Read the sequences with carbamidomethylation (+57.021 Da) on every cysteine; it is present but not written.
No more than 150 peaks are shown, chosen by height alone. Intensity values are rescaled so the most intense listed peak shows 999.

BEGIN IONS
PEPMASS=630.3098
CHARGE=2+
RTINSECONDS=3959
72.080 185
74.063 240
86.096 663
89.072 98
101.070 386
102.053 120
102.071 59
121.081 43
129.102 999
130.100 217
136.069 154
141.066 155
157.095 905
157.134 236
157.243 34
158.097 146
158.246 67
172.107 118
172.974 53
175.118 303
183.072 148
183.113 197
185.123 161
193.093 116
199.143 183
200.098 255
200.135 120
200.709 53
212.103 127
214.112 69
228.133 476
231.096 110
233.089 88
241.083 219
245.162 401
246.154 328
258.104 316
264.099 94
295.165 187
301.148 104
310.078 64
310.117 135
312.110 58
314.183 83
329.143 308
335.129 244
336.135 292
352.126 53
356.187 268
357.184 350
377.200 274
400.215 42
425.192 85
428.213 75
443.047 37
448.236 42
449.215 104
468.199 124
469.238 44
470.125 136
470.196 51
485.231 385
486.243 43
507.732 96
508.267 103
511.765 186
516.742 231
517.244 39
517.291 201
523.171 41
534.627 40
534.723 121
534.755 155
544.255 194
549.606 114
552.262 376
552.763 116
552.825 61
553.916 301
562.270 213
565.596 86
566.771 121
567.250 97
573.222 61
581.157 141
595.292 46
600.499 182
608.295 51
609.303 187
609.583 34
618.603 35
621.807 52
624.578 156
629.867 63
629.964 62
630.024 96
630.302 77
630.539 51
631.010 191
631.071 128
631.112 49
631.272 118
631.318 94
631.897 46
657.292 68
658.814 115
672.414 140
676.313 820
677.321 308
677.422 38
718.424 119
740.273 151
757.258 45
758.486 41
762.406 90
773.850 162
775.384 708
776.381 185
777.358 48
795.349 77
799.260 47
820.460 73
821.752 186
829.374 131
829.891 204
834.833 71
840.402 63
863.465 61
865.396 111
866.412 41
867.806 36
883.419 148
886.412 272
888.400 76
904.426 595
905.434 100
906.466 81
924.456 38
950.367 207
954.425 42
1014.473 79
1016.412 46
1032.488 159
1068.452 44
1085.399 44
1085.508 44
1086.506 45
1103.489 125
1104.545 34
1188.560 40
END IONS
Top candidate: (carb)-IAQEVNNAMAR
Reliability: 0.90
Mods: carbamylation on the N-terminus | Formula: C50H86N18O18S | Calculated monoisotopic mass: 1258.6088 Da | Precursor error: -3.0 ppm | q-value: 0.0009 | Protein: Extracellular solute-binding protein (rbsB-2, I3R826) | Residues: 479-489 | Protein's organism: Haloferax mediterranei | Observed mass: 1258.605 Da | Stretches of unproven order: none
Peak labels:
  72.080 immonium V
  86.096 immonium L/I
  101.070 immonium Q
  102.053 immonium E
  102.071 immonium Q isotope
  129.102 a1
  157.095 b1
  158.097 b1 isotope
  175.118 y1
  200.135 a2
  228.133 b2
  246.154 y2
  258.104 internal QE
  329.143 internal AQE
  356.187 b3
  377.200 y3
  428.213 internal AQEV
  448.236 y4
  468.199 b4-NH3
  485.231 b4
  507.732 y9-H2O²⁺
  516.742 y9²⁺
  517.244 y9²⁺ isotope
  552.262 y10²⁺
  552.763 y10²⁺ isotope
  562.270 y5
  630.302 precursor²⁺
  676.313 y6
  677.321 y6 isotope
  775.384 y7
  776.381 y7 isotope
  795.349 b7-NH3
  865.396 b8-H2O
  883.419 b8
  886.412 y8-H2O
  904.426 y8
  905.434 y8 isotope
  1014.473 b9
  1032.488 y9
  1068.452 b10-NH3
  1085.508 b10
  1086.506 y10-NH3

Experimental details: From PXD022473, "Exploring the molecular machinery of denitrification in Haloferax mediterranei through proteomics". In terms of species, the sample is from Haloferax mediterranei ATCC 33500. Sample conditions: strain: R-4 (ATCC 33500); material: membrane fraction (detergent micelles); genotype: wild type; treatment: anaerobic with 50 mM nitrate (denitrifying); time: 6 days anaerobic incubation; medium: 20% salt water with 0.5% yeast extract; extract: Triton X-100 solubilised membrane proteins; method: reversed-phase peptide LC, positive ESI QTOF, Auto MS/MS. Enzymatic digestion was performed using trypsin. Fragmentation used: CID.